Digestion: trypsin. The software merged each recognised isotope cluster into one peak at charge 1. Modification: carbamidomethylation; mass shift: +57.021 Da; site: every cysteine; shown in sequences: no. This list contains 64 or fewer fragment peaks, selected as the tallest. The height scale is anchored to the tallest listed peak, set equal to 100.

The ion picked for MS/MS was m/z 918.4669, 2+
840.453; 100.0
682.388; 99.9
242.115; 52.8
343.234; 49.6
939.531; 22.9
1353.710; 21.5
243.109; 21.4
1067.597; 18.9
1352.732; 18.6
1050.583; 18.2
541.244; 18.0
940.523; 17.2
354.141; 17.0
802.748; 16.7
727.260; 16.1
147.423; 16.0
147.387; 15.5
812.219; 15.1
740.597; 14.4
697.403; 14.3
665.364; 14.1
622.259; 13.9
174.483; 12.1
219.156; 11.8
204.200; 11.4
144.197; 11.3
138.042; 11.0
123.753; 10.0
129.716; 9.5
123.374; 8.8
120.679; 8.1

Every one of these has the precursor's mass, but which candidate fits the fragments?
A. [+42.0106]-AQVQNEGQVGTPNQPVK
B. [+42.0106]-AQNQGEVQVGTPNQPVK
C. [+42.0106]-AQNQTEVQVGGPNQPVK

B
b and y ions matched in the spectrum: 6 for A, 8 for B and 4 for C.

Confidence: 99%
Labelled peaks: y3 +PVK 343.234, y6 +PNQ 682.388, y8 +GT 840.453, y9 +V 939.531, y10 +Q 1067.597, y13 +GEV 1352.732, b2 +[+42.0106]-AQ 242.115, b5 +NQG 541.244, y6-NH3 665.364, y10-NH3 1050.583, internal-QN 243.109